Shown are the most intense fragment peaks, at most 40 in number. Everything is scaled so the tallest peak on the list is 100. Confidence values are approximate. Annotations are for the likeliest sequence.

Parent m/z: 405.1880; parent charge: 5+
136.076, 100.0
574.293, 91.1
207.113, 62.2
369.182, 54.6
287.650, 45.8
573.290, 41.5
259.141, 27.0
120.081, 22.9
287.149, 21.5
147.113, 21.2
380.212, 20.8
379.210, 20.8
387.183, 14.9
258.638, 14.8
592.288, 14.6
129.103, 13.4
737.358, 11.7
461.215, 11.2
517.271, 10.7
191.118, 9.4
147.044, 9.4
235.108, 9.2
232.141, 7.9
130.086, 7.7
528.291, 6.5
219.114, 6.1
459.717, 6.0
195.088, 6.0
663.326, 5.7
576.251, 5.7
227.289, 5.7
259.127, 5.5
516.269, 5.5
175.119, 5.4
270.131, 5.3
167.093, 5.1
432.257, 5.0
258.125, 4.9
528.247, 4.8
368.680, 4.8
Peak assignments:
120.081,immonium F
129.103,y(1)-H2O
130.086,y(1)-NH3
136.076,immonium Y
147.113,y(1)
432.257,y(3)
459.717,y(8)++
528.247,y(9)++
Possible sequences:
1) YEQYHVFHGGNEEERK: fairly high, 90%
Monoisotopic mass: 2020.9028 Da | Explained intensity: 24% | Order not shown by the fragments: Y1-F7, G9-E13, E14-R15

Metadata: Sample organism: Arabidopsis thaliana. Digest: trypsin. For these measurements the instrument was Orbitrap Exploris 480 and fragmentation was done by HCD.